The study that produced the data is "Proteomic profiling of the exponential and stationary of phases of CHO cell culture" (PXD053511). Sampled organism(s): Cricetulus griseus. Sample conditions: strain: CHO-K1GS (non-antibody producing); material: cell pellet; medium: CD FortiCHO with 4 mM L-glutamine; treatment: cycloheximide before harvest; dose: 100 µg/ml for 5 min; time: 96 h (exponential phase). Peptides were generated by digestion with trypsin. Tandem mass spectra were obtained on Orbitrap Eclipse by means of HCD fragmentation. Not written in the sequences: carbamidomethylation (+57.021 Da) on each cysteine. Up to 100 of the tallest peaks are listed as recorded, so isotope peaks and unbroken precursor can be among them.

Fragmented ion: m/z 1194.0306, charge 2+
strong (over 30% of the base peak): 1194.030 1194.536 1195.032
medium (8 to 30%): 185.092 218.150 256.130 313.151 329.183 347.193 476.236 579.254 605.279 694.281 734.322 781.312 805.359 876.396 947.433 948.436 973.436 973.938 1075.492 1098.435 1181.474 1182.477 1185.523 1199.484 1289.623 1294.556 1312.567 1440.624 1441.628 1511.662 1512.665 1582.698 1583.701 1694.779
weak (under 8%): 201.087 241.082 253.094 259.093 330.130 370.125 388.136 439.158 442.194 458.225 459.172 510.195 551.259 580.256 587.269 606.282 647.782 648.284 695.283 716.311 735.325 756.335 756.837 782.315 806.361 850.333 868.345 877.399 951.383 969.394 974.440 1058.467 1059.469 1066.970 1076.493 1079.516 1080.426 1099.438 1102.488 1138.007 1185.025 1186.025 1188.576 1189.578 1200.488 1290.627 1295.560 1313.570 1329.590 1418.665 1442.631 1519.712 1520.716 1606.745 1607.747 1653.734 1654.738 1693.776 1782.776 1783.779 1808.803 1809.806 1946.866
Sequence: (+42.01)-AAAGEHDSSTETLQAAAEEEEAK 0.99
Molecular formula: C96H151N27O44
Share of listed intensity explained: 82%
Bonds covered: 20 of 22
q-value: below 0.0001
Precursor neutral mass: 2386.047 Da
Order taken from the database: A1-A2, A22-K23
Explained peaks: [(218.150, "y2"), (347.193, "y3"), (476.236, "y4"), (605.279, "y5"), (734.322, "y6"), (805.359, "y7"), (876.396, "y8"), (947.433, "y9"), (1075.492, "y10"), (1188.576, "y11"), (1289.623, "y12"), (1418.665, "y13"), (1519.712, "y14"), (1606.745, "y15"), (1693.776, "y16"), (1808.803, "y17"), (973.436, "y18²⁺"), (185.092, "b2"), (256.130, "b3"), (313.151, "b4"), (442.194, "b5"), (579.254, "b6"), (694.281, "b7"), (781.312, "b8"), (868.345, "b9"), (969.394, "b10"), (1098.435, "b11"), (1199.484, "b12"), (1312.567, "b13"), (1440.624, "b14"), (1511.662, "b15"), (756.335, "b15²⁺"), (1582.698, "b16"), (1653.734, "b17"), (1782.776, "b18"), (329.183, "y3-H2O"), (458.225, "y4-H2O"), (587.269, "y5-H2O"), (716.311, "y6-H2O"), (1058.467, "y10-NH3"), (850.333, "b9-H2O"), (951.383, "b10-H2O"), (1080.426, "b11-H2O"), (1181.474, "b12-H2O"), (1294.556, "b13-H2O"), (647.782, "b13-H2O²⁺"), (551.259, "a6"), (1185.025, "p-H2O²⁺"), (1185.523, "p-NH3²⁺"), (1194.030, "p²⁺"), (201.087, "int(AE)"), (241.082, "int(EE-H2O)"), (253.094, "int(HD)"), (259.093, "int(EE)"), (330.130, "int(AEE)"), (370.125, "int(EEE-H2O)"), (388.136, "int(EEE)"), (439.158, "int(GEHD)"), (459.172, "int(AEEE)"), (580.256, "b6 iso1"), (606.282, "y5 iso1"), (648.284, "b13-H2O²⁺ iso1"), (695.283, "b7 iso1"), (735.325, "y6 iso1"), (756.837, "b15²⁺ iso1"), (782.315, "b8 iso1"), (806.361, "y7 iso1"), (877.399, "y8 iso1"), (948.436, "y9 iso1"), (973.938, "y18²⁺ iso1"), (974.440, "y18²⁺ iso2"), (1059.469, "y10-NH3 iso1"), (1076.493, "y10 iso1"), (1099.438, "b11 iso1"), (1182.477, "b12-H2O iso1"), (1186.025, "p-NH3²⁺ iso1"), (1189.578, "y11 iso1"), (1200.488, "b12 iso1"), (1290.627, "y12 iso1"), (1295.560, "b13-H2O iso1"), (1313.570, "b13 iso1"), (1441.628, "b14 iso1"), (1442.631, "b14 iso2"), (1512.665, "b15 iso1"), (1520.716, "y14 iso1"), (1583.701, "b16 iso1"), (1607.747, "y15 iso1"), (1654.738, "b17 iso1"), (1694.779, "y16 iso1"), (1783.779, "b18 iso1"), (1809.806, "y17 iso1")]